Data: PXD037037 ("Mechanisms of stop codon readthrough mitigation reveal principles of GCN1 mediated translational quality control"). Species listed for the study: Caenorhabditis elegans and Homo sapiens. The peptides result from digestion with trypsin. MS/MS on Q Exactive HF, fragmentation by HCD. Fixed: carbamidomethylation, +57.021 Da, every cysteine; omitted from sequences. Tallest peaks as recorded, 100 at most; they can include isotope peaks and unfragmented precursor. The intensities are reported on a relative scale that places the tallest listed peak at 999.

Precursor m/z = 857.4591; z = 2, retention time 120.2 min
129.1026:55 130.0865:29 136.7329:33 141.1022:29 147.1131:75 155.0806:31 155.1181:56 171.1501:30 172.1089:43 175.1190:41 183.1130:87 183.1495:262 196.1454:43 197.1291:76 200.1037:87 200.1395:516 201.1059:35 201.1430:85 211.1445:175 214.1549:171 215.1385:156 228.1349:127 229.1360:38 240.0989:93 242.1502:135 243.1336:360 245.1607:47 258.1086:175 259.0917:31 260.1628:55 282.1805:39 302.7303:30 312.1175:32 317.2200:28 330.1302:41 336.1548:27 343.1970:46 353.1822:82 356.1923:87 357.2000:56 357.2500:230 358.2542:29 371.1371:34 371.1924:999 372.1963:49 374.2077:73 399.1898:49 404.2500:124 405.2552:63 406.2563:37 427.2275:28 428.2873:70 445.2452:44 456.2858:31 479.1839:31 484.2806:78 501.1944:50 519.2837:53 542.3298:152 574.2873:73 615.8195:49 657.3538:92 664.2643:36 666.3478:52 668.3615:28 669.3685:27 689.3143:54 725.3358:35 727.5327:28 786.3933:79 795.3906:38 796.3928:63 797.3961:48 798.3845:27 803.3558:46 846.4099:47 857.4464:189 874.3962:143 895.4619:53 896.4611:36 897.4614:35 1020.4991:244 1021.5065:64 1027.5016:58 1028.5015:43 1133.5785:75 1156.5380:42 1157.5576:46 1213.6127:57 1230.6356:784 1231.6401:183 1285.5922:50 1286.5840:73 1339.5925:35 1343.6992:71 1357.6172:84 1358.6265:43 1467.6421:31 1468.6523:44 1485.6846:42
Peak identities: y1 147.1131, y3 357.2500, y4 428.2873, y5 542.3298, y6 657.3538, y7 786.3933, y9 1020.4991, y10 1133.5785, y11 1230.6356, y11^2 615.8195, b2 243.1336, b3 371.1924, b4 484.2806, y1-H2O 129.1026, y1-NH3 130.0865, y11-NH3 1213.6127, b3-H2O 353.1822, a2 215.1385, a3 343.1970, internal LP-CO 183.1495, internal LP 211.1445, internal QL-CO 214.1549, internal EQ-H2O 240.0989, internal QL 242.1502, internal EQ 258.1086, internal APL 282.1805, internal PIY 374.2077, internal PIYA 445.2452, internal PIYAE 574.2873, internal PIYAED 689.3143, y3 13C 358.2542, b3 13C 372.1963, y9 13C 1021.5065, y11 13C 1231.6401
Candidate sequences:
  IEQLPIYAEDNAPLK (99%)
PTMs: none | Elemental formula: C78H124N18O25 | Precursor mass error: +3.0 ppm | Bond coverage: 11 of 14 | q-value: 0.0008 | Order not shown by the fragments: I1-E2, Y7-A8, P13-L14